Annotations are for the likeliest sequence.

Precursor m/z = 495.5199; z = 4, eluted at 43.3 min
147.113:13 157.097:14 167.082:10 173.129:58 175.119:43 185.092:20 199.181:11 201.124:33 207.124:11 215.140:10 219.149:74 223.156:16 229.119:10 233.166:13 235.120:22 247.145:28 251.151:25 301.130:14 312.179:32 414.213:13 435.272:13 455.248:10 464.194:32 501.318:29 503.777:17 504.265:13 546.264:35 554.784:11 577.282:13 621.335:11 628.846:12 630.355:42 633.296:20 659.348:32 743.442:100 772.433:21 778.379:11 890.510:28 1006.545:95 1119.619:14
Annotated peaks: y1 (175.119) | int YHL (414.213) | y7++ (455.248) | int YYH (464.194) | y8++ (503.777) | y4 (546.264) | int IYYH (577.282) | y10++ (628.846) | y5 (659.348) | y6 (772.433) | y8 (1006.545) | y9 (1119.619)
Proposed peptides:
#1 VPSIYYHLPHLLQNER [very high, 99%]
Modified residues: none
Calculated monoisotopic mass: 1978.0425 Da
Precursor mass error: +4.0 ppm
Matched intensity: 33%
Bonds covered: 8 of 15
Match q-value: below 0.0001
Observed mass: 1978.050 Da

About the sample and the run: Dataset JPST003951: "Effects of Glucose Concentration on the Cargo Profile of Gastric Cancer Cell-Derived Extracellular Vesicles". The sample was obtained from Mus musculus. Conditions of this sample: strain: GAN-KP gastric cancer cells; material: extracellular vesicles from conditioned medium. The digest was prepared with trypsin. Instrument for these spectra: Q Exactive.